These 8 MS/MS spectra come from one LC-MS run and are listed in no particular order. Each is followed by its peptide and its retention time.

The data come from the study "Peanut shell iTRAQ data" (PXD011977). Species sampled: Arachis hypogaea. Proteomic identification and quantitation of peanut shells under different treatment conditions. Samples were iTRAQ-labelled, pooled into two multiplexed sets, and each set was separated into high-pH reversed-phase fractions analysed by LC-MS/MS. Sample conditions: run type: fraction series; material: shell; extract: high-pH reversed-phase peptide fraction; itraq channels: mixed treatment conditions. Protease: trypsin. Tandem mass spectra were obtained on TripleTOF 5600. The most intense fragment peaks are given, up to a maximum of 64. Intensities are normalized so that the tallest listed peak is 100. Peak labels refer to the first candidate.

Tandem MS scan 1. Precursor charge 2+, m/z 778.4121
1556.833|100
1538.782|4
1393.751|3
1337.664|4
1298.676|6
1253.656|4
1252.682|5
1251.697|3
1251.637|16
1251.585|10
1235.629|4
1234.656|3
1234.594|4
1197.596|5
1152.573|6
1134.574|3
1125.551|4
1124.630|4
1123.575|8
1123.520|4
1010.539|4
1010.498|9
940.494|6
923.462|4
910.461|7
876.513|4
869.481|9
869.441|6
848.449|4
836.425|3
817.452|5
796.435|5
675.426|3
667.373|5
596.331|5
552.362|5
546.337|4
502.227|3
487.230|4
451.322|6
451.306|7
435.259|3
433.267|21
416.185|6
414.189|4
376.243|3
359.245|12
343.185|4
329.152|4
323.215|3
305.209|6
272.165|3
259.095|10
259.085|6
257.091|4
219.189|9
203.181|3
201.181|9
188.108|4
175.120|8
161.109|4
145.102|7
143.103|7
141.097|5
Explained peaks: y1 +R = 175.12 | y3 +AL = 359.25 | y7 = 836.43 | y8 +S = 923.46 | y9 +S = 1010.50 | y10 +I = 1123.58 | b1 +(itraq8)-Q = 433.27 | b8 = 1197.60 | b9-NH3 = 1251.64
Hits: {"(itraq8)-QISSQFSDALR": 0.99}
Recorded at 20.6 min

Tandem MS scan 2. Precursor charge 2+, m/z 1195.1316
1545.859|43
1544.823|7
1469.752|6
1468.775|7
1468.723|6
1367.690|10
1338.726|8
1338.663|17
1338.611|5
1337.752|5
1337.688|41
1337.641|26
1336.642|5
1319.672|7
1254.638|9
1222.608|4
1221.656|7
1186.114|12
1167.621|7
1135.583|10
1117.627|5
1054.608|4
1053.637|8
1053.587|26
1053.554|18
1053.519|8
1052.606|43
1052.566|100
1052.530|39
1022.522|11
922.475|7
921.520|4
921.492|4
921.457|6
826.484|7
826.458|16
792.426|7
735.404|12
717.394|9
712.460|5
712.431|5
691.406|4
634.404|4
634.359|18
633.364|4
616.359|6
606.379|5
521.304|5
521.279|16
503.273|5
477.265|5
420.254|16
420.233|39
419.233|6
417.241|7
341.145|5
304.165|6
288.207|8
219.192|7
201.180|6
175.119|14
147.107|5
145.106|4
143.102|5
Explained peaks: y1 +R = 175.12 | y2 +E = 304.17 | y3 +L = 417.24 | y6 +PVV = 712.43 | y7 +N = 826.48 | y9 +PE = 1052.57 | y10 +D = 1167.62 | y11 +S = 1254.64 | y12 +L = 1367.69 | y13 +T = 1468.78 | b1 +(itraq8)-D = 420.23 | b2 +T = 521.28 | b3 +I = 634.36 | b4 +T = 735.40 | b5 +G = 792.43 | b6 +E = 921.49 | b7 +T = 1022.52 | b10 +LSD = 1337.69 | b2-H2O = 503.27 | b3-H2O = 616.36 | b4-H2O = 717.39 | b10-H2O = 1319.67 | a3 = 606.38 | parent-H2O²⁺ = 1186.11 | int(PEN) = 341.15
Hits: {"(itraq8)-DTITGETLSDPENPVVLER": 0.99}
Recorded at 25.9 min

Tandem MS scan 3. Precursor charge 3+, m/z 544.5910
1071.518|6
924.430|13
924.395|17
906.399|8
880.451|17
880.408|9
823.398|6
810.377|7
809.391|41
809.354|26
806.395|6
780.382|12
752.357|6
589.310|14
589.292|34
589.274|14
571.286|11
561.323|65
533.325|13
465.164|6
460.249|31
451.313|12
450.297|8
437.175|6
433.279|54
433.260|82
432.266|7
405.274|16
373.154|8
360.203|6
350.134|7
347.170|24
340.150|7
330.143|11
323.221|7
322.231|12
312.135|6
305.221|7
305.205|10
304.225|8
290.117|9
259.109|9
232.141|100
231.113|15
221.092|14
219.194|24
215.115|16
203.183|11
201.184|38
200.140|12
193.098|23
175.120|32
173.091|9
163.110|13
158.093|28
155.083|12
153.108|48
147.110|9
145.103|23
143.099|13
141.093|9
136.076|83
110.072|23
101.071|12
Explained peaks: y1 +R = 175.12 | y2 +G = 232.14 | y3 +D = 347.17 | y4 +L = 460.25 | y5 +E = 589.29 | y6 +Y = 752.36 | y7 +G = 809.39 | y8 +D = 924.40 | b1 +(itraq8)-Q = 433.28 | b2 +Q = 561.32 | b5 +FDG = 880.45 | y1-NH3 = 158.09 | y2-NH3 = 215.12 | y3-NH3 = 330.14 | y5-H2O = 571.29 | y8-H2O = 906.40 | b4-NH3 = 806.40 | a1 = 405.27 | a2 = 533.33 | int(GY-CO) = 193.10 | int(GY) = 221.09 | int(GYE) = 350.13 | int(DGYE) = 465.16 | Q immonium = 101.07 | Y immonium = 136.08
Hits: {"(itraq8)-QQFDGYELDGR": 0.99}
Recorded at 16.3 min

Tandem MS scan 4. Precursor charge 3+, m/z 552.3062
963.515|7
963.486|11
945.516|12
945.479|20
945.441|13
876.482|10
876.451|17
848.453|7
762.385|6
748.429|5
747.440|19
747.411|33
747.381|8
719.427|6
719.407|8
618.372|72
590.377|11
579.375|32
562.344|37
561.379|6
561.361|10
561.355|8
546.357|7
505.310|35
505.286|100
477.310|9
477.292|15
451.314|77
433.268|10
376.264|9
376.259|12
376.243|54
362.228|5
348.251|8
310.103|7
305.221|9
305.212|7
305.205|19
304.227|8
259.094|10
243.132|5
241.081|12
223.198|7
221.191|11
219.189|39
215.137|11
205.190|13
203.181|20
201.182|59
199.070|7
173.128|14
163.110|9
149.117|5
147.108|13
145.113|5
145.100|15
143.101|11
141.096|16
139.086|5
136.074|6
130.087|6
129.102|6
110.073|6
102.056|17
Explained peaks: y1 +K(itraq8) = 451.31 | y2 +Q = 579.38 | b1 +(itraq8)-A = 376.24 | b2 +E = 505.29 | b3 +L = 618.37 | b4 +E = 747.41 | b5 +E = 876.45 | b6 +S = 963.49 | y2-H2O = 561.36 | y2-NH3 = 562.34 | b6-H2O = 945.48 | a1 = 348.25 | a2 = 477.29 | a3 = 590.38 | a5 = 848.45 | int(EL-CO) = 215.14 | int(EL) = 243.13 | whole tag = 305.21
Hits: {"(itraq8)-AELEESLQK(itraq8)": 0.99}
Recorded at 16.9 min

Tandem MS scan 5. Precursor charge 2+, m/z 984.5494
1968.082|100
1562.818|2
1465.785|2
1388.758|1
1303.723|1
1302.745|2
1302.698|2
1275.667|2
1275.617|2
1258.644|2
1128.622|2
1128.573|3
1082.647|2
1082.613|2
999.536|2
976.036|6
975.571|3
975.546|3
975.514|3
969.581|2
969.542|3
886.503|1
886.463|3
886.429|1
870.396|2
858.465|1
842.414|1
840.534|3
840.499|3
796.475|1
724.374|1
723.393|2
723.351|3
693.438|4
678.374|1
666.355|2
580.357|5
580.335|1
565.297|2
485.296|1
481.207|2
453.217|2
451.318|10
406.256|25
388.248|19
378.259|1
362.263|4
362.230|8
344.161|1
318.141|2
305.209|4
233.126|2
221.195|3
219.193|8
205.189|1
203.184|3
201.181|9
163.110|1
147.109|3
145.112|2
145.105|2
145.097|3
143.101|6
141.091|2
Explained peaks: y1 +K(itraq8) = 451.32 | y2 +E = 580.36 | y3 +L = 693.44 | y4 +F = 840.50 | y5 +E = 969.54 | y6 +L = 1082.65 | y8 +GY = 1302.75 | y9 +Y = 1465.79 | y10 +P = 1562.82 | b1 +(itraq8)-T = 406.26 | b4 +PYG = 723.39 | b5 +Y = 886.46 | b6 +L = 999.54 | b7 +E = 1128.57 | b8 +F = 1275.67 | b9 +L = 1388.76 | y9-H2O²⁺ = 724.37 | b2-H2O = 485.30 | a1 = 378.26 | a5 = 858.47 | parent-H2O²⁺ = 975.55 | parent-NH3²⁺ = 976.04 | parent = 1968.08 | int(PYG) = 318.14 | int(PYGY) = 481.21 | whole tag = 305.21
Hits: {"(itraq8)-TPYGYLEFLEK(itraq8)": 0.99}
Recorded at 43.9 min

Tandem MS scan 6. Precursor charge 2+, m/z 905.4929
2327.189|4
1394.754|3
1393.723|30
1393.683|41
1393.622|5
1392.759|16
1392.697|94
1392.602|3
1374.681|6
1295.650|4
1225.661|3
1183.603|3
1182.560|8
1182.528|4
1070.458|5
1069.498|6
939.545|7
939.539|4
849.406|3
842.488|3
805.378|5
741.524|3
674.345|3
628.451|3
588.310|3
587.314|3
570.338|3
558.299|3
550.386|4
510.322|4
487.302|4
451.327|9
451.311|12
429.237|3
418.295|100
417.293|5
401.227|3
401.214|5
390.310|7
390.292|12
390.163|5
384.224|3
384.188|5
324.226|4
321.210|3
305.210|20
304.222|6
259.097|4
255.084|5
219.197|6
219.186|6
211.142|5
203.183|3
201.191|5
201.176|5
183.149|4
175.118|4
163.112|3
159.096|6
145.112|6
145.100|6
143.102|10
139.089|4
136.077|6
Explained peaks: y1 +R = 175.12 | y3 +PE = 401.21 | y6 +MSW = 805.38 | y8 +YT = 1069.50 | y9 +L = 1182.56 | y10 +I = 1295.65 | y11 +P = 1392.70 | b1 +(itraq8)-L = 418.30 | b4 +PIL = 741.52 | y3-NH3 = 384.19 | y11-H2O = 1374.68 | int(PIL) = 324.23 | Y immonium = 136.08 | whole tag = 305.21
Hits: {"(itraq8)-LPILYTMSWPER": 0.99}
Recorded at 52.5 min

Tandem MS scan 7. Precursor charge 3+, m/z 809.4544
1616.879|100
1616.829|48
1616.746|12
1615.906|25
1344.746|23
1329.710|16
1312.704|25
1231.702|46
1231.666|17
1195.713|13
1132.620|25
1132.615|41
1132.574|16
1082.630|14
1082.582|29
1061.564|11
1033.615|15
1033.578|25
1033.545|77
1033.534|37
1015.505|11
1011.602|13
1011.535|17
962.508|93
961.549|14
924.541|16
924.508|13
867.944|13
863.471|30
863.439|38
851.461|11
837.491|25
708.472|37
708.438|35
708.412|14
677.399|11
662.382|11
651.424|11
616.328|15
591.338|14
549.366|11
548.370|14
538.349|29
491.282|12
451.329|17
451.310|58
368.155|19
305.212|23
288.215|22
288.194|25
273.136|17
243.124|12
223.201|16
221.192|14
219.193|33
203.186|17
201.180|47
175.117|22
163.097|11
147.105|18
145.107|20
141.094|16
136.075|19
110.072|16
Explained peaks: y1 +K(itraq8) = 451.31 | y2 +S = 538.35 | y3 +L = 651.42 | y4 +G = 708.44 | y5 +E = 837.49 | y6 +S = 924.54 | y7 +S = 1011.54 | y8 +A = 1082.58 | b3 +(itraq8)-SAQ = 591.34 | b4 +A = 662.38 | b6 +SN = 863.44 | b7 +V = 962.51 | b8 +A = 1033.55 | b9 +V = 1132.62 | b10 +V = 1231.70 | b11 +L = 1344.75 | whole tag = 305.21
Hits: {"(itraq8)-SAQASNVAVVLASSEGLSK(itraq8)": 0.99}
Recorded at 29.1 min

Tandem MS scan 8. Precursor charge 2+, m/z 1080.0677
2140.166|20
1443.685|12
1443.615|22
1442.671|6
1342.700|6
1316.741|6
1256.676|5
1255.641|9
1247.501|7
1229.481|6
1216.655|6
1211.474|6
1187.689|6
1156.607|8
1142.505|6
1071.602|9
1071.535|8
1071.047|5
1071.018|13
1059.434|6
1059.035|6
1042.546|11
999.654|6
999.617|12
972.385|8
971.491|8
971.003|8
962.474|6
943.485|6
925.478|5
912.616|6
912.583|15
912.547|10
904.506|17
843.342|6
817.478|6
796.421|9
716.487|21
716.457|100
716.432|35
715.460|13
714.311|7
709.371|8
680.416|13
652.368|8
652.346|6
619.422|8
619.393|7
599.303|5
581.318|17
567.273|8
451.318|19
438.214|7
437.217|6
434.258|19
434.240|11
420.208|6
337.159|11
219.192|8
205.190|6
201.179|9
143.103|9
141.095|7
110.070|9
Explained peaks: y1 +K(itraq8) = 451.32 | y3 +TQ = 680.42 | y4 +H = 817.48 | y5 +S = 904.51 | b1 +(itraq8)-E = 434.26 | b2 +F = 581.32 | b3 +A = 652.37 | b4 +G = 709.37 | b5 +S = 796.42 | b6 +F = 943.49 | b7 +V = 1042.55 | b8 +N = 1156.61 | b9 +V = 1255.64 | b10 +S = 1342.70 | b6-H2O = 925.48 | H immonium = 110.07
Hits: {"(itraq8)-EFAGSFVNVSHTQK(itraq8)": 0.99}
Recorded at 17.3 min